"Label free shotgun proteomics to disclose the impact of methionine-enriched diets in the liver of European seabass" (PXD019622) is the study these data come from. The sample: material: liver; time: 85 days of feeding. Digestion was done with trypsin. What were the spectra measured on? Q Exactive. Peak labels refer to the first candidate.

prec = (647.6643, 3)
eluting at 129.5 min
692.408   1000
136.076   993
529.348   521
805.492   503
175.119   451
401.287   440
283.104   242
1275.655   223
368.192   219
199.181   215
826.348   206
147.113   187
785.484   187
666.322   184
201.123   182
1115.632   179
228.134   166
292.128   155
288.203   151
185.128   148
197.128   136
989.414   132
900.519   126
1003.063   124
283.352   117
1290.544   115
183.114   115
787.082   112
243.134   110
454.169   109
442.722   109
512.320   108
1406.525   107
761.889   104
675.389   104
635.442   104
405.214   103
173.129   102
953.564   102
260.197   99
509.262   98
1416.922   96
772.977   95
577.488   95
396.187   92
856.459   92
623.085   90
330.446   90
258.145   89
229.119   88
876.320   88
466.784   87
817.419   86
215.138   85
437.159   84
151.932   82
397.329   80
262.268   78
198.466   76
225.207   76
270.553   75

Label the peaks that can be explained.
175.119	y1+
288.203	y2+
401.287	y3+
529.348	y4+
692.408	y5+
805.492	y6+
1115.632	y8+
1275.655	y9+
201.123	b2+
666.322	b6+
826.348	b7+
989.414	b8+
512.320	y4-NH3+
675.389	y5-NH3+
183.114	b2-H2O+
173.129	a2+
292.128	int. YQ
405.214	int. LYQ
454.169	int. SNDH
136.076	imm(Y)

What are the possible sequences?
LSNDHVC[+57.0215]YFLYQILR, 99%

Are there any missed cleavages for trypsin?
None.